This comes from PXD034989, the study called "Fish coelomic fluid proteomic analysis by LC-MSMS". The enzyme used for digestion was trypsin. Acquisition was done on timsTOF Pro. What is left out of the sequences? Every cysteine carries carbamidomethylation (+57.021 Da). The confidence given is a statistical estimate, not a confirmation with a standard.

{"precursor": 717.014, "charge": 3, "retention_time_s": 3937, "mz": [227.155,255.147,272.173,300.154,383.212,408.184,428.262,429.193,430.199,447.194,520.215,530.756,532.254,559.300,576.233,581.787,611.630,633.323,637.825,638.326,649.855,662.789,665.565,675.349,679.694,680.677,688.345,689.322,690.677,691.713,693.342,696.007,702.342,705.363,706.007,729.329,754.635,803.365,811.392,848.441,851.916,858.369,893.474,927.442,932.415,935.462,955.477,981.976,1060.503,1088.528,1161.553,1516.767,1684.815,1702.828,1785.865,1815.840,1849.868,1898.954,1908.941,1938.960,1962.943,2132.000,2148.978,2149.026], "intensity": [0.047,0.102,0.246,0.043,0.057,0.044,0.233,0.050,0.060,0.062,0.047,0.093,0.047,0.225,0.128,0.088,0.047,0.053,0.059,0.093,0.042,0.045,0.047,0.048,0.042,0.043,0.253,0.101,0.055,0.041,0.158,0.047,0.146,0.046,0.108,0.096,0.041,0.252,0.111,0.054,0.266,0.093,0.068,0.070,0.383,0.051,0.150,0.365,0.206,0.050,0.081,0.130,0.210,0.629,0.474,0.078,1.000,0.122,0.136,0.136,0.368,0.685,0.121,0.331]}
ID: WIM[+15.9949]GEIELTKEDEMPVGR, 99%
Formula: C93H149N23O31S2; Explained intensity: 66%; Measured neutral mass: 2148.020 Da; Order not shown by the fragments: G4-E5, P15-R18
Peak identities: 428.262: y4+ | 559.300: y5+ | 688.345: y6+ | 803.365: y7+ | 932.415: y8+ | 1060.503: y9+ | 530.756: y9++ | 1161.553: y10+ | 637.825: y11++ | 702.342: y12++ | 1516.767: y13+ | 1702.828: y15+ | 851.916: y15++ | 1849.868: y16+ | 1962.943: y17+ | 981.976: y17++ | 693.342: y12-H2O++ | 1684.815: y15-H2O+ | 1785.865: y16-CH4SO+ | 1898.954: y17-CH4SO+ | 429.193: b3-H2O+ | 811.392: b7-CH4SO+ | 272.173: a2+ | 2149.026: precursor+ | 300.154: int(GEI)